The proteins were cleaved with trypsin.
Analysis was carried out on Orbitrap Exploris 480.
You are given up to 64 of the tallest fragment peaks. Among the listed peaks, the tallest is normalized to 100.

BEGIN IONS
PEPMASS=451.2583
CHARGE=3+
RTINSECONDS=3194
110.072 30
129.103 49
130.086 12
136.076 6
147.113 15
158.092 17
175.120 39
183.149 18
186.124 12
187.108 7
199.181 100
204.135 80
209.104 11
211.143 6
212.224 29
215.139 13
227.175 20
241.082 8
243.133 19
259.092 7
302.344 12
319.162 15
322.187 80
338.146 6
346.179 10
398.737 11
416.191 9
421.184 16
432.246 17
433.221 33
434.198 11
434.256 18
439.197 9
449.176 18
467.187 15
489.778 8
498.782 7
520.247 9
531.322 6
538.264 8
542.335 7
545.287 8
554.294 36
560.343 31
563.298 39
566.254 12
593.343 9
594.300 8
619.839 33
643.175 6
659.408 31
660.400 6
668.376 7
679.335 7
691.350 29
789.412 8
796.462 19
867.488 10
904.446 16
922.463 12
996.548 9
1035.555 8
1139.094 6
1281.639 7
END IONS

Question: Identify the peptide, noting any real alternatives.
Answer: LLEEAHVKLDGK, very high, 99%

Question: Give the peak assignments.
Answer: immonium H at 110.07, y1-H2O at 129.10, y1-NH3 at 130.09, y1 at 147.11, y2-H2O at 186.12, y2-NH3 at 187.11, a2 at 199.18, y2 at 204.14, int AH at 209.10, int LE-CO at 215.14, b2 at 227.18, int EE-H2O at 241.08, int LE at 243.13, int EE at 259.09, y3 at 319.16, int EAH at 338.15, y7^2+ at 398.74, y4 at 432.25, y8^2+ at 434.26, int EEAH at 467.19, y9-H2O^2+ at 489.78, y9^2+ at 498.78, y5-H2O at 542.34, y10-H2O^2+ at 554.29, y5 at 560.34, y10^2+ at 563.30, y11^2+ at 619.84, y6 at 659.41, y7 at 796.46, y9 at 996.55

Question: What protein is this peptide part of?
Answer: C-1-tetrahydrofolate synthase, mitochondrial (MIS1, P09440), residues 184 to 195.

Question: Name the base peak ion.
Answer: You are looking at a2 at m/z 199.181, which corresponds to the first 2 residues (LL), charge 1+, minus CO.

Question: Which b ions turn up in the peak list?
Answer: b2.

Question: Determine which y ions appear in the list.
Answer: y1, y2, y3, y4, y5, y6, y7, y8, y9, y10 and y11.